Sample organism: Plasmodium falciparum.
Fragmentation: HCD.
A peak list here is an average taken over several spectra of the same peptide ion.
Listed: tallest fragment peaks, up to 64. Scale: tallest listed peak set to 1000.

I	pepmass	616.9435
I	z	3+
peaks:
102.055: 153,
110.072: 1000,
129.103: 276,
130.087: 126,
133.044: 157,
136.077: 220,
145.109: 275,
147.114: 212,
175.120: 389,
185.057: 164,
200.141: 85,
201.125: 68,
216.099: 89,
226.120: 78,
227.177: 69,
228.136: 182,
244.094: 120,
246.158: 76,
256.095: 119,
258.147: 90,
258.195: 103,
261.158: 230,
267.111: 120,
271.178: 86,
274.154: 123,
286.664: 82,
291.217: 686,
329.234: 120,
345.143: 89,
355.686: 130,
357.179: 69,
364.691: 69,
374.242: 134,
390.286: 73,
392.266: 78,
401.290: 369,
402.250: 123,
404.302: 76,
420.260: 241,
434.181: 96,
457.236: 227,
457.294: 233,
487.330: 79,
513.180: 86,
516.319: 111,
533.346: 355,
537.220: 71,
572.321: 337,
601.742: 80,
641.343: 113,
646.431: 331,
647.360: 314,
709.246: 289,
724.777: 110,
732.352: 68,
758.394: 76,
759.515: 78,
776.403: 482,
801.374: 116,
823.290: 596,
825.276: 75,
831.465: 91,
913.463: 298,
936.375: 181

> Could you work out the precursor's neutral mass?
1847.809 Da, from (m/z − 1.00728) × 3.

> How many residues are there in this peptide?
A total of 13 residues.

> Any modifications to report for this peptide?
Yep: an iTRAQ 4-plex tag on the N-terminus, carbamidomethylation on C2 and carbamidomethylation on C3.

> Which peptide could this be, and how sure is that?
{"[iTRAQ4plex]-EC[Carbamidomethyl]C[Carbamidomethyl]DNIHEMDILR": "99%"}

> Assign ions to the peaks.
{"imm. E": 102.055, "imm. H": 110.072, "imm. C(cam)": 133.044, "tag ion": 145.109, "y1": 175.120, "internal NI-28": 200.141, "internal IL": 227.177, "internal NI": 228.136, "a1": 246.158, "internal HE": 267.111, "y2-17": 271.178, "b1": 274.154, "y3": 401.290, "b2": 434.181, "y7(2+)": 457.236, "internal HEMD": 513.180, "y4": 516.319, "b7(2+)": 537.220, "b8(2+)": 601.742, "y5": 647.360, "b4": 709.246, "b10(2+)": 724.777, "y6-18": 758.394, "y6": 776.403, "b5": 823.290, "y7": 913.463, "b6": 936.375}

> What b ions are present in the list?
b1, b2, b4, b5, b6, b7, b8 and b10.

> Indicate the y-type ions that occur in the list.
y1, y3, y4, y5, y6 and y7.

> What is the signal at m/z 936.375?
The peak at m/z 936.375 comes from b6, that is, the first 6 residues (ECCDNI), charge 1+.